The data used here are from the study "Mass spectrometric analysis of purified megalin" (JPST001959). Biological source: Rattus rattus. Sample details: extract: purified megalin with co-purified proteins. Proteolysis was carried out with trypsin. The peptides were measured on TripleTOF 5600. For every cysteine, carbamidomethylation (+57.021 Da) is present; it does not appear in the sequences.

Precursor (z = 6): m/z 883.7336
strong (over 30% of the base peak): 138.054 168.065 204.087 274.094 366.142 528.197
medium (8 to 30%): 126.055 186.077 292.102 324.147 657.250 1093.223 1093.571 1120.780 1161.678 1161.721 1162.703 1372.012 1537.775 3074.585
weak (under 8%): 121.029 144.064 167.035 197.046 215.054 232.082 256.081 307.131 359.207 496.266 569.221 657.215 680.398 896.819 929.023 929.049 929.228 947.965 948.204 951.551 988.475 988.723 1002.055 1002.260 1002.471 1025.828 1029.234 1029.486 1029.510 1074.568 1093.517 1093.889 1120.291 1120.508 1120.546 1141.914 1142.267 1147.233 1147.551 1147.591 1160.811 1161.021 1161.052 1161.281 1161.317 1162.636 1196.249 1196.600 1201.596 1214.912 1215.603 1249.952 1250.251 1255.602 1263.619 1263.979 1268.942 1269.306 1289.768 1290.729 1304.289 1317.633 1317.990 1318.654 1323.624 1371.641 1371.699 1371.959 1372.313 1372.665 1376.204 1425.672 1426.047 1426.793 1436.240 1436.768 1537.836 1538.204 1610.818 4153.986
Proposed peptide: WHGGNQSVVMYSVHQPLGITAIHPSR, glycosylated (about 2426 Da of glycan, composition uncertain), probability 90%
Fragment matches:
* 359.207 = y(3)+
* 496.266 = y(4)+
* 951.551 = y(9)+
* 1161.678 = y(11)+
* 1426.793 = y(13)+
* 324.147 = b(2)+
* 138.054 = HexNAc fragment
* 144.064 = HexNAc fragment
* 168.065 = HexNAc-2H2O
* 186.077 = HexNAc-H2O
* 204.087 = HexNAc
* 366.142 = HexHexNAc
* 528.197 = Hex2HexNAc
* 1093.223 = Y2+++
* 1141.914 = Y2+Fuc+++
* 1147.233 = Y3+++
* 1436.240 = Y0++
* 1537.775 = Y1++
* 1610.818 = Y1+Fuc++
* 3074.585 = Y1+